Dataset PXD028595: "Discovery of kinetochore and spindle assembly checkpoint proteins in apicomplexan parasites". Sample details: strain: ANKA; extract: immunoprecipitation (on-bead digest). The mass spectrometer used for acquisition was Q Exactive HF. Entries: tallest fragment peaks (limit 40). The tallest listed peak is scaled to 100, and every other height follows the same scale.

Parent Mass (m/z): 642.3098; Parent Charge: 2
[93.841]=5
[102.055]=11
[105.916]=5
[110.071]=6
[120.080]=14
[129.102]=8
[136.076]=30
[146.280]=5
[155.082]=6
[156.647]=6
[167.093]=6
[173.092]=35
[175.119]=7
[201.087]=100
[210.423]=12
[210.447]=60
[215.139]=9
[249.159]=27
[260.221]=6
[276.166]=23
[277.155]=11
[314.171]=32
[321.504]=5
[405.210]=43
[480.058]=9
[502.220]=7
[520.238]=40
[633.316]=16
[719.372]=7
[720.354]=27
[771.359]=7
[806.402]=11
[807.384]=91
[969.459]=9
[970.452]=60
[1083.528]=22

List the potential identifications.
AELYSSIN[Deamidated]ETR
Probability correct: 0.99

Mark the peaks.
102.055,imm(E)
136.076,imm(Y)
173.092,a2
175.119,y1
201.087,b2
249.159,int. LY-CO
276.166,y2
277.155,int. LY
314.171,b3
405.210,y3
502.220,y4-H2O
520.238,y4
633.316,y5
720.354,y6
807.384,y7
970.452,y8
1083.528,y9